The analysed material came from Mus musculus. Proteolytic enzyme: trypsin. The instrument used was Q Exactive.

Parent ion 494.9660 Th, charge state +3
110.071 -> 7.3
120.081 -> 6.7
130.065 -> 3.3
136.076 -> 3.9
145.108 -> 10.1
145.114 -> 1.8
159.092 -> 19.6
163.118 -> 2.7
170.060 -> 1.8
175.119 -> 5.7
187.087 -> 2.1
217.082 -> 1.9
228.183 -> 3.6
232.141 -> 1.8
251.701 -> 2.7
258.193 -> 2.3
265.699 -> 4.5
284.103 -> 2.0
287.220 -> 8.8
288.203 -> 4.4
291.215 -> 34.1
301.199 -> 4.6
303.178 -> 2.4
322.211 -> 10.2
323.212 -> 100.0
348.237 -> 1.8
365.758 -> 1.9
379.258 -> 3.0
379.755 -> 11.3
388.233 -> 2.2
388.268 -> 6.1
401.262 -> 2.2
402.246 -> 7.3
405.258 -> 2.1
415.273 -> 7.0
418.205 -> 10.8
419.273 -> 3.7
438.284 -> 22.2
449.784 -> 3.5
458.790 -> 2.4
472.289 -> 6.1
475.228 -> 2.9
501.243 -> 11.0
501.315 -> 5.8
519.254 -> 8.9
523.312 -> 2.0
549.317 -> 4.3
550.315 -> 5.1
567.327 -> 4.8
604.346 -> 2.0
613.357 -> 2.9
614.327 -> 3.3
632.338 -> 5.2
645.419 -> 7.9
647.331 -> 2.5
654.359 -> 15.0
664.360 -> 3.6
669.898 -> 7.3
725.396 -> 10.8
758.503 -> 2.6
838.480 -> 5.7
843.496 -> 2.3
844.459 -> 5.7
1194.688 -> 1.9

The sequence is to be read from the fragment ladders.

The precursor sits at m/z 494.9660 with charge 3+, so the neutral mass is 1481.876 Da.

y ladder from the C-terminus, baseline water + proton = 19.018:
y1 291.215: +272.197 = K(+144.10)
y2 438.284: +147.069 = F
y3 567.327: +129.043 = E
y4 654.359: +87.032 = S
y5 725.396: +71.037 = A
y6 838.480: +113.084 = L/I
Interval from the last y ion to the full peptide (MH+): 644.40 = a gap of unknown composition

The b-ion series, read from the N-terminus, with a start of 1.007 (one proton):
b1 258.193: +257.186 = L/I with the terminal +144.10
b3 645.419: +387.226 = a gap (could be D + K(+144.10), in either order)
b4 758.503: +113.084 = L/I

These steps get as far as [+144.1021]-L[gap 387.226]LASEFK[+144.1021], leaving the gaps open. I and L are not distinguished.

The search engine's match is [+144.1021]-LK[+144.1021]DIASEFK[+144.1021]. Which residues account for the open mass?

- K[+144.1021]D: calculated 387.224, observed 387.226
Whole peptide: calculated 1481.882 Da, measured 1481.876.

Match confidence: 99%
Marked peaks: [(120.081, "F immonium"), (145.108, "intact tag"), (217.082, "int SE"), (258.193, "b1+"), (265.699, "b2++"), (291.215, "y1+"), (323.212, "b3++"), (379.755, "b4++"), (388.233, "int K[+144.1021]D"), (415.273, "b5++"), (438.284, "y2+"), (449.784, "b6-H2O++"), (458.790, "b6++"), (501.315, "int K[+144.1021]DI"), (523.312, "b7++"), (549.317, "y3-H2O+"), (567.327, "y3+"), (604.346, "y8-H2O++"), (613.357, "y8++"), (645.419, "b3+"), (654.359, "y4+"), (725.396, "y5+"), (758.503, "b4+"), (838.480, "y6+")]